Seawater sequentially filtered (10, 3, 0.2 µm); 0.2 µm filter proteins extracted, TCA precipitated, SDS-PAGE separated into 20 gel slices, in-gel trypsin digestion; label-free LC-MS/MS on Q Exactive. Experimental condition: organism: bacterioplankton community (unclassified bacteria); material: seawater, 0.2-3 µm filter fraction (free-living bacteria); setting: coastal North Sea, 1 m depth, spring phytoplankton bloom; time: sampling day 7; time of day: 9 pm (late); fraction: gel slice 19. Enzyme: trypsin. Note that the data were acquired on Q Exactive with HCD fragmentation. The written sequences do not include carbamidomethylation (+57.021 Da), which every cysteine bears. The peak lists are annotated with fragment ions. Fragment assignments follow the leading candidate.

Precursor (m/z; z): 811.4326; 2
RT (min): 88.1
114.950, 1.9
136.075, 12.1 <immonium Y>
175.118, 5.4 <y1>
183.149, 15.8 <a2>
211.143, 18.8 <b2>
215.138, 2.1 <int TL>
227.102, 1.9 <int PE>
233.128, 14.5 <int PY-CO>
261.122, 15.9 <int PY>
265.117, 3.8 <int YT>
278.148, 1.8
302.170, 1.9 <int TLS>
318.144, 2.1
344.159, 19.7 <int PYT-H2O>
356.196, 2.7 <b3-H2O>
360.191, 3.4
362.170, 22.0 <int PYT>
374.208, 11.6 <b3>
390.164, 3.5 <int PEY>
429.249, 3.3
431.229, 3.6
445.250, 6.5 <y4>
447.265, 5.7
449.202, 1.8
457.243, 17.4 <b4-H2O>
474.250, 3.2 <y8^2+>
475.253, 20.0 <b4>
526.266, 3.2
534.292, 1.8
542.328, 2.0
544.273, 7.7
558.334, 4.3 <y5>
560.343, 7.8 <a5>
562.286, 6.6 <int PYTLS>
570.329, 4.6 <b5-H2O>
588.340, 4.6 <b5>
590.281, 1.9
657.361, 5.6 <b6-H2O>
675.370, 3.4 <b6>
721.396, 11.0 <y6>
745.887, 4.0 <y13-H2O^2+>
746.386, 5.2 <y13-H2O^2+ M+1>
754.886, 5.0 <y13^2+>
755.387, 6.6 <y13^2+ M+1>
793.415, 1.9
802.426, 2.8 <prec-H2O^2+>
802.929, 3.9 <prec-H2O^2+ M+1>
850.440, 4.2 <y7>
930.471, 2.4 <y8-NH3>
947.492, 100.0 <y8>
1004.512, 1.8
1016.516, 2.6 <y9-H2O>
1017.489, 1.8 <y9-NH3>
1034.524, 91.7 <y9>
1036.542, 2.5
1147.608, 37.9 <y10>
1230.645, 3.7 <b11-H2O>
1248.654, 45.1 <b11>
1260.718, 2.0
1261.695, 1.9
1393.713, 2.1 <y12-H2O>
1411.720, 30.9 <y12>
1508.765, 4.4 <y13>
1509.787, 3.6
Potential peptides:
#1 LPYTLSPEYLAAQR (confident)
Modified residues: none
Theoretical neutral mass: 1620.8512 Da
Bonds covered: 12 of 13
Measured neutral mass: 1620.851 Da